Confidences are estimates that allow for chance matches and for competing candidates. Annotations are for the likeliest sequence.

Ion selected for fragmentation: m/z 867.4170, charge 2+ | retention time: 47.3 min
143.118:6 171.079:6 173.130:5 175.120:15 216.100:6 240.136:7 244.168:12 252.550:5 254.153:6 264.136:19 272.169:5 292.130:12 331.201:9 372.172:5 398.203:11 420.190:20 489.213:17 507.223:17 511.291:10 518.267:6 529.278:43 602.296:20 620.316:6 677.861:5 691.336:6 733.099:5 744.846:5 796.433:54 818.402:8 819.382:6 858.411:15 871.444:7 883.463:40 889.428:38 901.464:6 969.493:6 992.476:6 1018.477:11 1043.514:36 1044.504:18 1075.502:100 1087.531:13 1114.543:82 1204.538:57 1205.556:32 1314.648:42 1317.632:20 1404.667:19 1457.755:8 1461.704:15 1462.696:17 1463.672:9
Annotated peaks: y1 = 175.120; y5 = 529.278; y8 = 796.433; y9 = 883.463; y10 = 1043.514; y11 = 1114.543; y13 = 1314.648; b2 = 292.130; b3 = 420.190; b4 = 507.223; b6 = 691.336; b11 = 1205.556; b4-H2O = 489.213; b5-H2O = 602.296; a2 = 264.136; parent-H2O++ = 858.411; int. QS = 216.100; int. PAA = 240.136
Interpretation: (cam)-SFQSLAC(cam)SPGLPAADR
Match confidence: 65%
Other candidates: another sequence or form - 35%
Neutral mass: 1732.819 Da

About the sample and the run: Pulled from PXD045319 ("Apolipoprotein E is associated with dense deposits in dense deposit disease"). The sample was sourced from Homo sapiens. Conditions of this sample: material: laser-microdissected glomeruli (FFPE kidney biopsy); clinical group: C3 glomerulonephritis. Digestion of the proteins employed trypsin.